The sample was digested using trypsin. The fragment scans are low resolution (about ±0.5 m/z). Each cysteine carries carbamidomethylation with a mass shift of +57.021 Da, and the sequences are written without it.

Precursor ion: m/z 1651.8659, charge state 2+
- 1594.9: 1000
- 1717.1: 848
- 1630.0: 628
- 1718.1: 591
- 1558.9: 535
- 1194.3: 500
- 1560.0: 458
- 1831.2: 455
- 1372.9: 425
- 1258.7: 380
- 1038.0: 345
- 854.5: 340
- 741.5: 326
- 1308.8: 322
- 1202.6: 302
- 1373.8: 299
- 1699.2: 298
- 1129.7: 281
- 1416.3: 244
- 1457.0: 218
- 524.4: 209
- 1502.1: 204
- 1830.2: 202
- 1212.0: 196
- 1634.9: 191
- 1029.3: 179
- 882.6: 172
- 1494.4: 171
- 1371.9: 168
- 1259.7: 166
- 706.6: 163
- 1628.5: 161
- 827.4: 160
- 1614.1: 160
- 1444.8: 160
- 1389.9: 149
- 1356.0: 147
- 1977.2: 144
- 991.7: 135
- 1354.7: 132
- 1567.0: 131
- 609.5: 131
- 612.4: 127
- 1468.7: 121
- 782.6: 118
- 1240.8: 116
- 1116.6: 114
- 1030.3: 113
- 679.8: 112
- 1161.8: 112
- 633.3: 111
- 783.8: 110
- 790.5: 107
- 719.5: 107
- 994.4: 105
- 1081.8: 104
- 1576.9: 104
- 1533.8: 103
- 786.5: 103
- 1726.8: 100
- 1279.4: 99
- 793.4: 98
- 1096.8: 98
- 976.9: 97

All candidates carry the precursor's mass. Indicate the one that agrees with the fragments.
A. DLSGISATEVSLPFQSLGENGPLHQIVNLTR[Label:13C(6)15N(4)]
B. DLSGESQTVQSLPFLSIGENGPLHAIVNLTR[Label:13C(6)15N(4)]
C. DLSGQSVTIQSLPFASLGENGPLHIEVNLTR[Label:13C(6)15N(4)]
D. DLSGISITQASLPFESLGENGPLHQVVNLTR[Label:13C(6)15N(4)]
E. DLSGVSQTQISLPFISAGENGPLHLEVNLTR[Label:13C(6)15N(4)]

E
How many b and y ions match? 5 for A, 6 for B, 16 for C, 7 for D and 19 for E.

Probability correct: 99%
Ion assignments: 1717.1: y16; 1630.0: y15; 1718.1: y16 isotope; 1558.9: y14; 1194.3: y22++; 1560.0: y14 isotope; 1372.9: y12; 1258.7: y11; 1038.0: y19++; 854.5: y7; 741.5: y6; 1308.8: b13-H2O or y24++; 1373.8: y12 isotope; 1416.3: y26++; 1457.0: b14-NH3 or y27-H2O++; 1502.1: y13; 1830.2: y17; 1494.4: y28++; 1259.7: y11 isotope; 1977.2: y18; 991.7: y8; 612.4: y5; 1240.8: y11-H2O; 1116.6: b11